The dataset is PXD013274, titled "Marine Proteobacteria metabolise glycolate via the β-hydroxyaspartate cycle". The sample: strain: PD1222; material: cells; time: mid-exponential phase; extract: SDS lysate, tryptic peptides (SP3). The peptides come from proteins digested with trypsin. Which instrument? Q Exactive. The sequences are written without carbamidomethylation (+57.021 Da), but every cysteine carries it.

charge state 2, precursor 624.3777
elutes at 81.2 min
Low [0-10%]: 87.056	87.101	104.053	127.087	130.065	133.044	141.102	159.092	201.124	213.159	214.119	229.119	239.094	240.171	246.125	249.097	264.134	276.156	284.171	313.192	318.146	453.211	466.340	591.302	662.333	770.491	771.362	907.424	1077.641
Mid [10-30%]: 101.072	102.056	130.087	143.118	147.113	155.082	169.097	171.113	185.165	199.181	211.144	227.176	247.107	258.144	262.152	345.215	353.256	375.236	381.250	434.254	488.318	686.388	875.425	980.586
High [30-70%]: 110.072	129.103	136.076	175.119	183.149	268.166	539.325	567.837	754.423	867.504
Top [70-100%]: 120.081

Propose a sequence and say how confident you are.
- LGPLLEHILSR 99%

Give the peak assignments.
102.06 (imm E), 110.07 (imm H), 127.09 (internal GP-CO), 143.12 (a2), 155.08 (internal GP), 171.11 (b2), 175.12 (y1), 183.15 (internal PL-CO), 199.18 (internal LL-CO), 201.12 (internal LS), 211.14 (internal PL), 227.18 (internal LL), 240.17 (a3), 262.15 (y2), 268.17 (b3), 313.19 (y5²⁺), 353.26 (a4), 375.24 (y3), 381.25 (b4), 434.25 (y7²⁺), 488.32 (y4), 539.33 (y9²⁺), 567.84 (y10²⁺), 754.42 (y6), 867.50 (y7), 980.59 (y8), 1077.64 (y9)

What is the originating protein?
Hsp33 protein (Pden_2573, A1B566), residues 30 to 40.

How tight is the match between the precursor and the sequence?
Computed m/z 624.3772, giving +0.9 ppm error.

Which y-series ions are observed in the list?
y1, y2, y3, y4, y5, y6, y7, y8, y9 and y10.

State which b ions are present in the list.
b2, b3 and b4.